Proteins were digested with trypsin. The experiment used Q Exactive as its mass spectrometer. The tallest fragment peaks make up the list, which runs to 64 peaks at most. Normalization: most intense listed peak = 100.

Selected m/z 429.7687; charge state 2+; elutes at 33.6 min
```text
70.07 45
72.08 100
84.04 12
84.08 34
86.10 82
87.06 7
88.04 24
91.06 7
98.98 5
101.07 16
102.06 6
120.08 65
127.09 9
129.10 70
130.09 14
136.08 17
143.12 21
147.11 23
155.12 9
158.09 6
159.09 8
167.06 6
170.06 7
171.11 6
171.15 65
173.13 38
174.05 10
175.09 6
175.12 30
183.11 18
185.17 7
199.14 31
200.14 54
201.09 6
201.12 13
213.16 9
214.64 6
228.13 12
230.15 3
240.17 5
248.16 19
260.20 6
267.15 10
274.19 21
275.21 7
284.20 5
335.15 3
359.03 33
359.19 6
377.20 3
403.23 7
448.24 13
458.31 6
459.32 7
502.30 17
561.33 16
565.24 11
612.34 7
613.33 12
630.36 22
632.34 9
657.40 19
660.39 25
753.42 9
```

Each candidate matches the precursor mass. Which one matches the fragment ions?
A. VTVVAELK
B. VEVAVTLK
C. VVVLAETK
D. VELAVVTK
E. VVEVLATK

C
Matched fragment ions of the b and y series: 3 for A, 2 for B, 7 for C, 2 for D and 4 for E.

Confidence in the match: 99%
Fragment ions: 147.11: y1, 248.16: y2, 377.20: y3, 448.24: y4, 561.33: y5, 660.39: y6, 199.14: b2, 129.10: y1-H2O, 130.09: y1-NH3, 230.15: y2-H2O, 359.19: y3-H2O, 171.15: a2, 284.20: VLA internal, 72.08: Imm-V, 84.04: Imm-E-H2O, 84.08: Imm-K-NH3, 86.10: Imm-L/I, 102.06: Imm-E